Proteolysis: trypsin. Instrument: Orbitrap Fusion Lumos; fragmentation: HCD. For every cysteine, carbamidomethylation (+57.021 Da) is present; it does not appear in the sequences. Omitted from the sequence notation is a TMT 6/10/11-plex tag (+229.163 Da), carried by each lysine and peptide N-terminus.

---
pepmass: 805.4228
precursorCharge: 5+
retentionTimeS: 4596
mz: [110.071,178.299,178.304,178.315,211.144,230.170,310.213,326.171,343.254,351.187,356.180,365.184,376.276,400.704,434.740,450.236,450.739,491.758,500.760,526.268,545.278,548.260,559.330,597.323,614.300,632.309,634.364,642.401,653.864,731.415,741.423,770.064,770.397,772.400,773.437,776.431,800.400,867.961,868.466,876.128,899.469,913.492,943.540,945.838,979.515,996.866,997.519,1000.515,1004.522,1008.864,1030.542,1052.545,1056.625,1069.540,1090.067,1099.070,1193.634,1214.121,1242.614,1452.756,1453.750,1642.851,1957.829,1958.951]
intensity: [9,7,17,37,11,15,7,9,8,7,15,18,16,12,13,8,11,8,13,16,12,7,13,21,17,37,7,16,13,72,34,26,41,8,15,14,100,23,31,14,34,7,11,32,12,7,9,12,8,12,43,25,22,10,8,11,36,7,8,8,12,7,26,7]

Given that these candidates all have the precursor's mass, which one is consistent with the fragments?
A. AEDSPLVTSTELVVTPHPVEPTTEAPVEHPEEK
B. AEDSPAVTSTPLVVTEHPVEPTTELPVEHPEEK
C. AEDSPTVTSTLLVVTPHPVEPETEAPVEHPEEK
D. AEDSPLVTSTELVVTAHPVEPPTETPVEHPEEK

B, AEDSPAVTSTPLVVTEHPVEPTTELPVEHPEEK. Match counts for b and y ions: 10 for A, 21 for B, 12 for C and 10 for D.

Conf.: 0.99
Peak assignments:
- 800.400: b6
- 731.415: y4
- 1030.542: y16 2+
- 632.309: b4
- 1193.634: y8
- 899.469: b7
- 945.838: y23 3+
- 868.466: y5
- 867.961: y13 2+
- 597.323: y8 2+
- 614.300: b4-H2O
- 376.276: y1
- 230.170: whole tag
- 434.740: y5 2+
- 653.864: y9 2+
- 1000.515: b8
- 979.515: y24 3+
- 545.278: b3
- 211.144: int PL
- 1099.070: y17 2+
- 1069.540: b9-H2O
- 997.519: y6
- 326.171: int PVE
- 110.071: imm(H)
- 1090.067: y17-H2O 2+
- 772.400: a6
- 310.213: int PLV
- 913.492: y22 3+
- 634.364: y3
- 1214.121: y19 2+